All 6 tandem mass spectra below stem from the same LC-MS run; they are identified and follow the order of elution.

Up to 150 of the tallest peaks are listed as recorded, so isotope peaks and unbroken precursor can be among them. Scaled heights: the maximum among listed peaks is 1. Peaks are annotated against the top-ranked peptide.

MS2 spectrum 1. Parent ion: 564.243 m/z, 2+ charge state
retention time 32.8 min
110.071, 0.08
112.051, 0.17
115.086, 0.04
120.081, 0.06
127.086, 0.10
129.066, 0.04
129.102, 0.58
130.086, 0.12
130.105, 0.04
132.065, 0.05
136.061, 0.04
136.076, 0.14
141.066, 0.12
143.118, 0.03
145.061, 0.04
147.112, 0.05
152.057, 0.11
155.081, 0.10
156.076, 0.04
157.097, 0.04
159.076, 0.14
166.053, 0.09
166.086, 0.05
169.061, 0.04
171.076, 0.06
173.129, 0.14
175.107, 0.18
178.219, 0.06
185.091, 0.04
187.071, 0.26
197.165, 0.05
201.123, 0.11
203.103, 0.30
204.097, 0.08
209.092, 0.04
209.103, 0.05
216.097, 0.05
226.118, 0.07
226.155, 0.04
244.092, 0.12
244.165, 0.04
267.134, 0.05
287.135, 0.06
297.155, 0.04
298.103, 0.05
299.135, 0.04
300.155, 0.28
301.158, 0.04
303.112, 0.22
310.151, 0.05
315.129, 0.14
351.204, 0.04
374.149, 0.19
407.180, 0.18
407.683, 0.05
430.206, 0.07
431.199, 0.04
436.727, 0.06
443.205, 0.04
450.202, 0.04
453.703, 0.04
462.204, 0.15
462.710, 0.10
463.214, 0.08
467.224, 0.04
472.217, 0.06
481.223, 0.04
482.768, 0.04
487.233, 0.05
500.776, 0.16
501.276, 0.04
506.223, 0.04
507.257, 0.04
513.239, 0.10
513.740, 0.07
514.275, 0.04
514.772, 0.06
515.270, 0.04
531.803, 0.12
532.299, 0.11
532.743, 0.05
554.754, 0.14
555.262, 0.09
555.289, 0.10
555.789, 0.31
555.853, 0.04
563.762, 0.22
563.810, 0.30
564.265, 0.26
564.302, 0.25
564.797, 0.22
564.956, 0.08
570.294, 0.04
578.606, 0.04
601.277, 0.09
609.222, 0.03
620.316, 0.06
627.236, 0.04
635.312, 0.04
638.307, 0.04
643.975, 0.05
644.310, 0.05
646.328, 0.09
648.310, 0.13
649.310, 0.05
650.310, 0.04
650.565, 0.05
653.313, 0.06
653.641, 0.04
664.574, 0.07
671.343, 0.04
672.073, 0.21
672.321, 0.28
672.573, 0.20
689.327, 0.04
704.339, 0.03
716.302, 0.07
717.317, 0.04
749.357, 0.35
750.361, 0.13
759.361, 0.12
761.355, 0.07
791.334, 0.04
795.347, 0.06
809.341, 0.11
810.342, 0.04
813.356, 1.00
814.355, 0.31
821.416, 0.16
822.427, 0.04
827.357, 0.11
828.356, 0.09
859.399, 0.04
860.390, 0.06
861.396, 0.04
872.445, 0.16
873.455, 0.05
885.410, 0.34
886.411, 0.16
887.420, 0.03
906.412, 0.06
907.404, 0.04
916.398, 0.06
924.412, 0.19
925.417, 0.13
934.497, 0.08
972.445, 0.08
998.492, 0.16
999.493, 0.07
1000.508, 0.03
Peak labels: 166.053 y1, 303.112 y2, 374.149 y3, 487.233 y4, 601.277 y5, 716.302 y6, 813.356 y7, 407.180 y7^2+, 187.071 b2, 315.129 b3, 310.151 y3-CH4SO, 749.357 y7-CH4SO, 795.347 y7-H2O, 462.204 y8-H2O^2+, 169.061 b2-H2O, 298.103 b3-NH3, 159.076 a2, 287.135 a3, 648.310 PDNIAH internal, 110.071 H immonium, 407.683 y7^2+ iso1, 462.710 y8-H2O^2+ iso1, 463.214 y8-H2O^2+ iso2, 649.310 PDNIAH internal iso1, 650.310 PDNIAH internal iso2, 750.361 y7-CH4SO iso1, 814.355 y7 iso1
Rank 1: ADQPDNIAHM(+15.99) (confident)
Bond coverage: 8 of 9
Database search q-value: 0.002
Precursor neutral mass: 1126.471 Da

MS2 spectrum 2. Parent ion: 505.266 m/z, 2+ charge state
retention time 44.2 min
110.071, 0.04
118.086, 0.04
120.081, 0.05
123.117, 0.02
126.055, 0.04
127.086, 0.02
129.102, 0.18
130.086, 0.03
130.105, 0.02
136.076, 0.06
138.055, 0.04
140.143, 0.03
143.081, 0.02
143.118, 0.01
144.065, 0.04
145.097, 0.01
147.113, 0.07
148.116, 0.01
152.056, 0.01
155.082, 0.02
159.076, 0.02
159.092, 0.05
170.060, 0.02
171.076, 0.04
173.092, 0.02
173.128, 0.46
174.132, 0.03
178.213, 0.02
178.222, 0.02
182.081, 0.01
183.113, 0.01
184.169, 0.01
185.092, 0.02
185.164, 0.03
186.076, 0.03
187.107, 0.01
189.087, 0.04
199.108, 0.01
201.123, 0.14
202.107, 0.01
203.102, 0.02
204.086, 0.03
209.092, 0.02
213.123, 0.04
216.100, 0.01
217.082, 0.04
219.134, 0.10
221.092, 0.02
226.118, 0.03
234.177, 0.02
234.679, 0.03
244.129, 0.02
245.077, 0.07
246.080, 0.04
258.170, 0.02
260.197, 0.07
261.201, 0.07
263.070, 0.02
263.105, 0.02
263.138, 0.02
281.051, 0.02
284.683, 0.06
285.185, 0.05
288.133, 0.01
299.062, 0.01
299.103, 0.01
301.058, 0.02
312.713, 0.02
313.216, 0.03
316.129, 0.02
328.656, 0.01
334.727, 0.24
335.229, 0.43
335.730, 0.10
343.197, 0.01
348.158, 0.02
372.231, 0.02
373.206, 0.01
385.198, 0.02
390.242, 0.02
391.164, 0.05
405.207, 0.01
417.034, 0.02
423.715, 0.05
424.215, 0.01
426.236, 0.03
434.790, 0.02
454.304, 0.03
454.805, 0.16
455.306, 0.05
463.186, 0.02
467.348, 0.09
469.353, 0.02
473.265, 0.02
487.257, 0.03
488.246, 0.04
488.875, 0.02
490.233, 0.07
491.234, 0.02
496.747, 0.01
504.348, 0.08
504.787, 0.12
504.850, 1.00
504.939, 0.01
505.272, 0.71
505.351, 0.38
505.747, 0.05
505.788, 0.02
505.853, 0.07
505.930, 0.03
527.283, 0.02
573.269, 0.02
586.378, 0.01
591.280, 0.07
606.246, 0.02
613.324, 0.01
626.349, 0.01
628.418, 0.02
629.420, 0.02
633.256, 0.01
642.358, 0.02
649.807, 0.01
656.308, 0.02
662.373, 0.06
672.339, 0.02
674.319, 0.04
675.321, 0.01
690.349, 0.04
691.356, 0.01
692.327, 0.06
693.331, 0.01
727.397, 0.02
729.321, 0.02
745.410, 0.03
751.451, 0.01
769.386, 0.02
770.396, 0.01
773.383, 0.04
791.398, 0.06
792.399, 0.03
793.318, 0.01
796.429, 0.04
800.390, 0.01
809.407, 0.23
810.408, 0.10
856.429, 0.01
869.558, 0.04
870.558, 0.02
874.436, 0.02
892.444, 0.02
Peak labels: 118.086 y1, 219.134 y2, 662.373 y6, 809.407 y7, 405.207 y7^2+, 201.123 b2, 348.158 b3, 463.186 b4, 591.280 b5, 690.349 b6, 791.398 b7, 892.444 b8, 745.410 y7-CH4SO, 373.206 y7-CH4SO^2+, 183.113 b2-H2O, 527.283 b5-CH4SO, 573.269 b5-H2O, 626.349 b6-CH4SO, 672.339 b6-H2O, 727.397 b7-CH4SO, 773.383 b7-H2O, 874.436 b8-H2O, 173.128 a2, 473.265 p-CH4SO^2+, 496.747 p-NH3^2+, 343.197 DKV internal, 391.164 M(+15.99)DK internal, 490.233 M(+15.99)DKV internal, 174.132 a2 iso1, 491.234 M(+15.99)DKV internal iso1, 691.356 b6 iso1, 792.399 b7 iso1, 810.408 y7 iso1
Rank 1: SIM(+15.99)DKVTTV (confident)
Bond coverage: 7 of 8
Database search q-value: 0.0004
Precursor neutral mass: 1008.517 Da

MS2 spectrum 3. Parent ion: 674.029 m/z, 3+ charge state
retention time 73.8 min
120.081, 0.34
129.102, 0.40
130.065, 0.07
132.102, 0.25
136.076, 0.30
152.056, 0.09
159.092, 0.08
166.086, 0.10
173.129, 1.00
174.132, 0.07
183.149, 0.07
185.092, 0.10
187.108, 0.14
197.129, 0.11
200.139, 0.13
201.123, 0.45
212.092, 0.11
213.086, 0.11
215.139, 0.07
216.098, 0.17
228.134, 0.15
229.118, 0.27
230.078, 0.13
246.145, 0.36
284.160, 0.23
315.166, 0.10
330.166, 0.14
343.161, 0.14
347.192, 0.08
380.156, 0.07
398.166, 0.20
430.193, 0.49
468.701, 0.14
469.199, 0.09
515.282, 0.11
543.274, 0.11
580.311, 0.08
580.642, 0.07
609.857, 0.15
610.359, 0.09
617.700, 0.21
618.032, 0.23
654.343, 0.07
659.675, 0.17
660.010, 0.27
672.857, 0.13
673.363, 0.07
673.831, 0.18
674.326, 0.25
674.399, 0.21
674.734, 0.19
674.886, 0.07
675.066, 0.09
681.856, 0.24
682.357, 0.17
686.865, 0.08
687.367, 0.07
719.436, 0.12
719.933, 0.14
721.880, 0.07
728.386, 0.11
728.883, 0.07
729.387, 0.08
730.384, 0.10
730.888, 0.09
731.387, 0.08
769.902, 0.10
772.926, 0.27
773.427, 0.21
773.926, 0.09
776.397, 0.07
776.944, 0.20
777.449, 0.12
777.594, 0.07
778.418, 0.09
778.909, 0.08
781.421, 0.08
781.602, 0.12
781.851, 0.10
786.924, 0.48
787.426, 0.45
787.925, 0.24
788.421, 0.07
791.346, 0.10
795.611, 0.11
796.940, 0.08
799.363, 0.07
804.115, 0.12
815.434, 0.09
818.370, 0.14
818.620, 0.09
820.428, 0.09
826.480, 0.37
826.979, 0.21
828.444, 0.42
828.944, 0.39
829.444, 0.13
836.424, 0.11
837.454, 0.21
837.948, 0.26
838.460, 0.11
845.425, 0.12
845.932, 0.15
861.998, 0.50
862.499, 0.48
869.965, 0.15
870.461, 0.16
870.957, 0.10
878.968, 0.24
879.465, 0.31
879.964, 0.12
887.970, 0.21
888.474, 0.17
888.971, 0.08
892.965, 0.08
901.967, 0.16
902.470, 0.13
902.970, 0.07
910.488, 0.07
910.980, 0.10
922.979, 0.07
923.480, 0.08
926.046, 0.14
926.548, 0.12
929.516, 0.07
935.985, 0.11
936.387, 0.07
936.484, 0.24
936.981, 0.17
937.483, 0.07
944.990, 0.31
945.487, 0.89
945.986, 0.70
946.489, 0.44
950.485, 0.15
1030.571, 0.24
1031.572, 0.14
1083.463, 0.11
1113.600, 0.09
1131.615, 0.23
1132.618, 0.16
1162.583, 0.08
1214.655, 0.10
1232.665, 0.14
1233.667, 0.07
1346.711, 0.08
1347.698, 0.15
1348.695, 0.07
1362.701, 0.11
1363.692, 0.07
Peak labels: 132.102 y1, 246.145 y2, 347.192 y3, 910.488 y16^2+, 201.123 b2, 315.166 b3, 430.193 b4, 543.274 b5, 1362.701 b12, 681.856 b12^2+, 730.384 b13^2+, 786.924 b14^2+, 837.454 b15^2+, 887.970 b16^2+, 944.990 b17^2+, 228.134 y2-H2O, 229.118 y2-NH3, 330.166 y3-NH3, 728.386 y7-NH3, 1030.571 y9-H2O, 580.311 y10-H2O^2+, 901.967 y16-NH3^2+, 828.444 b15-H2O^2+, 878.968 b16-H2O^2+, 879.465 b16-NH3^2+, 935.985 b17-H2O^2+, 936.484 b17-NH3^2+, 173.129 a2, 515.282 a5, 185.092 SP internal, 197.129 IT-H2O internal, 200.139 AK internal, 215.139 IT internal, 216.098 TN internal, 230.078 ND internal, 343.161 LND internal, 120.081 F immonium, 174.132 a2 iso1, 682.357 b12^2+ iso1, 729.387 y7-NH3 iso1, 730.888 b13^2+ iso1, 731.387 b13^2+ iso2, 787.426 b14^2+ iso1, 787.925 b14^2+ iso2, 788.421 b14^2+ iso3, 828.944 b15-H2O^2+ iso1, 829.444 b15-H2O^2+ iso2, 837.948 b15^2+ iso1, 879.964 b16-NH3^2+ iso1, 888.474 b16^2+ iso1, 888.971 b16^2+ iso2, 902.470 y16-NH3^2+ iso1, 902.970 y16-NH3^2+ iso2, 936.981 b17-NH3^2+ iso1, 937.483 b17-NH3^2+ iso2, 1031.572 y9-H2O iso1
Rank 1: SLNDITAKERFSPLTTNL (confident)
Bond coverage: 10 of 17
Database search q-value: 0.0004
Precursor neutral mass: 2019.065 Da

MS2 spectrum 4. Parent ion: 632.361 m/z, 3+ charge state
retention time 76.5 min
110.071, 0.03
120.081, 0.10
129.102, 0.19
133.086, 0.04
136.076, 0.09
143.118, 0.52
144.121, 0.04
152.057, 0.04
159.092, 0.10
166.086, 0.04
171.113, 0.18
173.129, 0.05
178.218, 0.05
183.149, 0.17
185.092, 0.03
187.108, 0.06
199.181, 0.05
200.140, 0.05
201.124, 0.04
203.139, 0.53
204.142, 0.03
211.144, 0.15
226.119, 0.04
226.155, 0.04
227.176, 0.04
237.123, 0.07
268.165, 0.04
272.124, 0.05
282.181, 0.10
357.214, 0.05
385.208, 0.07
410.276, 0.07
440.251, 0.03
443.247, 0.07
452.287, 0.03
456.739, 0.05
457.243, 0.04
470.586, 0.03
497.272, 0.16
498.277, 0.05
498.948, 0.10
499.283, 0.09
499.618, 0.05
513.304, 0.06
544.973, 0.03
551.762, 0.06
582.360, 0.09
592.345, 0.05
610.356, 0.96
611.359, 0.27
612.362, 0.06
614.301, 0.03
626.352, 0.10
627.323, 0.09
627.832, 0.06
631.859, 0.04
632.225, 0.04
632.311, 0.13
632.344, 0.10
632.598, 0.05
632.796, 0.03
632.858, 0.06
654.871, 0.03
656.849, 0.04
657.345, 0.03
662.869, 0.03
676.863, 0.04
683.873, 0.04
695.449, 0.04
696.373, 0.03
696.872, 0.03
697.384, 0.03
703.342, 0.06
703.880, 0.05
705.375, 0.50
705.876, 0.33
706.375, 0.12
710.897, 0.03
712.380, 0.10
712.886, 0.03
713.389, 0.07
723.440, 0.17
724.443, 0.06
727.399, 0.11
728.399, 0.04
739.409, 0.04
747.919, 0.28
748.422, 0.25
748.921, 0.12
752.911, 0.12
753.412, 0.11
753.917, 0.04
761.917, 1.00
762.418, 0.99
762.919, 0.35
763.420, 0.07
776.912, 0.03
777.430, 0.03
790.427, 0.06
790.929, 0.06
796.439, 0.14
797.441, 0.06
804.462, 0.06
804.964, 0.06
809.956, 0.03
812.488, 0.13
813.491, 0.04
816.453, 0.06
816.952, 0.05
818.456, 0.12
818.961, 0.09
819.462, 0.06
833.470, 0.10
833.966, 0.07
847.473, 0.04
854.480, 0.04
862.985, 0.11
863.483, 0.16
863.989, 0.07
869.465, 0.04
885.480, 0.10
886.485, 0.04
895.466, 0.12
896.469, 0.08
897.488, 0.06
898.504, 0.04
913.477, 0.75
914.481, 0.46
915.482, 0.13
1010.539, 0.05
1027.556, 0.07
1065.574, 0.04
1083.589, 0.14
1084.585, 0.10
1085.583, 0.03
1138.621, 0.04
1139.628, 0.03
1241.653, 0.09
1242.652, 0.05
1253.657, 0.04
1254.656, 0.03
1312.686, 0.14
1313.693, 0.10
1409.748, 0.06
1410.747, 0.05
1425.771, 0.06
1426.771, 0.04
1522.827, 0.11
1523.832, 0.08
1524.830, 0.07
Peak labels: 203.139 y2, 812.488 y8, 862.985 y16^2+, 171.113 b2, 268.165 b3, 452.287 b5, 1083.589 b10, 654.871 b12^2+, 712.380 b13^2+, 1522.827 b14, 761.917 b14^2+, 790.427 b15^2+, 1425.771 y13-H2O, 282.181 b6-NH3^2+, 440.251 b9-H2O^2+, 1065.574 b10-H2O, 752.911 b14-H2O^2+, 143.118 a2, 626.352 p-H2O^3+, 272.124 DVG internal, 385.208 DVGI internal, 410.276 PLAK internal, 497.272 PKDVG internal, 610.356 PKDVGI internal, 159.092 W immonium, 144.121 a2 iso1, 204.142 y2 iso1, 498.277 PKDVG internal iso1, 611.359 PKDVGI internal iso1, 612.362 PKDVGI internal iso2, 712.886 b13^2+ iso1, 753.412 b14-H2O^2+ iso1, 753.917 b14-H2O^2+ iso2, 762.418 b14^2+ iso1, 762.919 b14^2+ iso2, 763.420 b14^2+ iso3, 790.929 b15^2+ iso1, 813.491 y8 iso1, 863.483 y16^2+ iso1, 863.989 y16^2+ iso2, 1084.585 b10 iso1, 1085.583 b10 iso2, 1426.771 y13-H2O iso1, 1523.832 b14 iso1, 1524.830 b14 iso2
Rank 1: AVPLAKTDTWPKDVGILA (confident)
Bond coverage: 9 of 17
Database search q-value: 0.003
Precursor neutral mass: 1894.061 Da

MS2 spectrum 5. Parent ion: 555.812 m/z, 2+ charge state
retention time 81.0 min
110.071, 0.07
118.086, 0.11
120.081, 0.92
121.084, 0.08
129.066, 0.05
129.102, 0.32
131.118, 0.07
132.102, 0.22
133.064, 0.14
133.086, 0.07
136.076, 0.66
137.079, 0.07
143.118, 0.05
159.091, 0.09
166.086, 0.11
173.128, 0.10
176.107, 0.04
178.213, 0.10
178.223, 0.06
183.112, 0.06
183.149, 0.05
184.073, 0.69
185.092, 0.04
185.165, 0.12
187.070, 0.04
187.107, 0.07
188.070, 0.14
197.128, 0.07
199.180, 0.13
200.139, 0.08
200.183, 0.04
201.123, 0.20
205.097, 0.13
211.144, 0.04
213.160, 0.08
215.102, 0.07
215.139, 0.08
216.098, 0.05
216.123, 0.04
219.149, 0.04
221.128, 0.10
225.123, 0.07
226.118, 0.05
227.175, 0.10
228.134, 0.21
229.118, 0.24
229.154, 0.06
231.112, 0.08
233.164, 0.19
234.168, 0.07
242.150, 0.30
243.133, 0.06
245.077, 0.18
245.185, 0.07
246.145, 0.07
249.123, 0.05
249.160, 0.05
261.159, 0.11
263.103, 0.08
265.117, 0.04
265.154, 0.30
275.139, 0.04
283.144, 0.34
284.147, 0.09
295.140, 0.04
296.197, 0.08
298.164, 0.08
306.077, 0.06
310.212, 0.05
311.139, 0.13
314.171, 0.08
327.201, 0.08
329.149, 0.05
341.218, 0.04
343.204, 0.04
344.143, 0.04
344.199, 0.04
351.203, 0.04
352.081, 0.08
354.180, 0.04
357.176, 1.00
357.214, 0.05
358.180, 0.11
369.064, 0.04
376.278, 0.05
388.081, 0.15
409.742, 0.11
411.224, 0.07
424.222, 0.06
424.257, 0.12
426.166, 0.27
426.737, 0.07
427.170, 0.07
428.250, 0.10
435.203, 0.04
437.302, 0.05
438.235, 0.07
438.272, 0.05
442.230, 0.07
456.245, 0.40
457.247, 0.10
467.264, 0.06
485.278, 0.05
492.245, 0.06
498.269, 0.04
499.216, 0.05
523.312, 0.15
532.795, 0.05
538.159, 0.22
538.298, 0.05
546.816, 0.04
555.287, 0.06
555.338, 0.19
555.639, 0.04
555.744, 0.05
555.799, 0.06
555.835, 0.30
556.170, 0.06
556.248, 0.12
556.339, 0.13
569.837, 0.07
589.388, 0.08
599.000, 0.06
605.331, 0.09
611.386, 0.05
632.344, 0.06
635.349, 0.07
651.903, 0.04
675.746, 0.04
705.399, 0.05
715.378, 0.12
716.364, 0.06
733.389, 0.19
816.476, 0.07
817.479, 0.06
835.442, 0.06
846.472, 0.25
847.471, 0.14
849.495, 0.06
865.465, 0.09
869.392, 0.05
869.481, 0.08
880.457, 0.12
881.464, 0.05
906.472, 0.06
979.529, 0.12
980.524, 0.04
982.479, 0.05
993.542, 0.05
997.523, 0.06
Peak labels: 118.086 y1, 265.154 y2, 869.481 y7, 242.150 b2, 357.176 b3, 485.278 b4, 733.389 b6, 846.472 b7, 993.542 b8, 979.529 y8-H2O, 225.123 b2-NH3, 467.264 b4-H2O, 715.378 b6-H2O, 716.364 b6-NH3, 492.245 DKTF internal, 120.081 F immonium, 121.084 F immonium iso1, 358.180 b3 iso1, 847.471 b7 iso1, 980.524 y8-H2O iso1
Rank 1: IQDKTFIFV (confident)
Bond coverage: 6 of 8
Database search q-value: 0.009
Precursor neutral mass: 1109.609 Da

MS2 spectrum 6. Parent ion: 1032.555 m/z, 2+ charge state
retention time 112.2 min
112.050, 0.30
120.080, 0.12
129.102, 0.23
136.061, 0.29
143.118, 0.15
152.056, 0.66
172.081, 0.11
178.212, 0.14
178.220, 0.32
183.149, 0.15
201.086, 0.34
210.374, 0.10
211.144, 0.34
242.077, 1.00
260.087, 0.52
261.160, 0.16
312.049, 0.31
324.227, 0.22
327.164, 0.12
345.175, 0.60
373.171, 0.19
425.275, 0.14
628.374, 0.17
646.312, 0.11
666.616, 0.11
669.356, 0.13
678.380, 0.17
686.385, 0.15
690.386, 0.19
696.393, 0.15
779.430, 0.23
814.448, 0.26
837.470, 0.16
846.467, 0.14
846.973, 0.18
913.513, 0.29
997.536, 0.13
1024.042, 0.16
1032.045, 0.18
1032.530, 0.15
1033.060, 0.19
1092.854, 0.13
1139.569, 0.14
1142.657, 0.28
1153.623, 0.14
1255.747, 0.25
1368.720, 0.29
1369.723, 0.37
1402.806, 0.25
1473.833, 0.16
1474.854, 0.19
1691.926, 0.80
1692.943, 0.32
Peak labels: 678.380 y6, 779.430 y7, 1153.623 y10, 1368.720 y12, 1691.926 y15, 846.467 y15^2+, 260.087 b3, 373.171 b4, 696.393 b7, 814.448 b15^2+, 201.086 y2-H2O, 837.470 y15-H2O^2+, 242.077 b3-H2O, 345.175 a4, 1024.042 p-NH3^2+, 183.149 IP-CO internal, 211.144 IP internal, 261.160 LF internal, 324.227 IPL internal, 425.275 PLLT internal, 686.385 PLLTNF internal, 120.080 F immonium, 846.973 y15^2+ iso1, 1369.723 y12 iso1, 1692.943 y15 iso1
Rank 1: DSGIPLLTNFQVTKLFAEA (probable)
Bond coverage: 7 of 18
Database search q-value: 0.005
Precursor neutral mass: 2063.095 Da

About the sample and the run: The sample was sourced from Homo sapiens. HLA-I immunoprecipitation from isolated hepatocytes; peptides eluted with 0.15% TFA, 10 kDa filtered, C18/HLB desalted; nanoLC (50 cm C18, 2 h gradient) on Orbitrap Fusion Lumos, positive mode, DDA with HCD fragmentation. The peptides were analyzed without enzymatic digestion. MS2 spectra: HCD, acquired on Orbitrap Fusion Lumos.